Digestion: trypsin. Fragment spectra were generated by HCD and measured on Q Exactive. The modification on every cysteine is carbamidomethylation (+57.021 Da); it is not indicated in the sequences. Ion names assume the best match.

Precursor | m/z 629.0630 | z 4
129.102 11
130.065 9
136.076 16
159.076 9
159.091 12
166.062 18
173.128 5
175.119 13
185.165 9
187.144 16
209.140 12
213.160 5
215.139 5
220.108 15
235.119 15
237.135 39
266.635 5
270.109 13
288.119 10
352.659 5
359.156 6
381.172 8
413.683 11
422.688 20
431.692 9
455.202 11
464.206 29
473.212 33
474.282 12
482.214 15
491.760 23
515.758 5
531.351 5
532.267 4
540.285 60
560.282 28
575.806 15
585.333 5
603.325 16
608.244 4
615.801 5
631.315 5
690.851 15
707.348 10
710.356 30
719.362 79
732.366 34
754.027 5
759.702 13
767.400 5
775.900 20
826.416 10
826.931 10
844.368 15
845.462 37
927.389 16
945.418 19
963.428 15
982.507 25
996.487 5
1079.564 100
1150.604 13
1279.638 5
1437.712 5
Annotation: 175.119 [y1], 474.282 [y3], 603.325 [y4], 732.366 [y5], 845.462 [y6], 982.507 [y7], 491.760 [y7²⁺], 1079.564 [y8], 540.285 [y8²⁺], 1150.604 [y9], 575.806 [y9²⁺], 1279.638 [y10], 690.851 [y11²⁺], 1437.712 [y12], 719.362 [y12²⁺], 775.900 [y13²⁺], 826.416 [y14²⁺], 759.702 [y21³⁺], 237.135 [b2], 532.267 [b5], 266.635 [b5²⁺], 352.659 [b7²⁺], 381.172 [b8²⁺], 431.692 [b9²⁺], 963.428 [b10], 482.214 [b10²⁺], 631.315 [y10-H2O²⁺], 710.356 [y12-H2O²⁺], 844.368 [b9-H2O], 422.688 [b9-H2O²⁺], 945.418 [b10-H2O], 473.212 [b10-H2O²⁺], 209.140 [a2], 159.076 [internal TG], 187.144 [internal TI-CO], 215.139 [internal TI], 235.119 [internal PH], 270.109 [internal GTE-H2O], 288.119 [internal GTE], 359.156 [internal GTEA], 159.091 [imm(W)]
Best hit: VHTGHGDGTTIGTEAPHLEEWIR
Match probability: 0.90
PTMs: none; Elemental formula: C109H165N33O36; Calculated mass: 2512.2095 Da; Precursor error: +5.3 ppm; Intensity explained: 77%; Bond coverage: 17 of 22; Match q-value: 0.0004; Neutral mass: 2512.223 Da; Residues the ladder does not order: V1-H2, T3-H5, G6-D7, W21-I22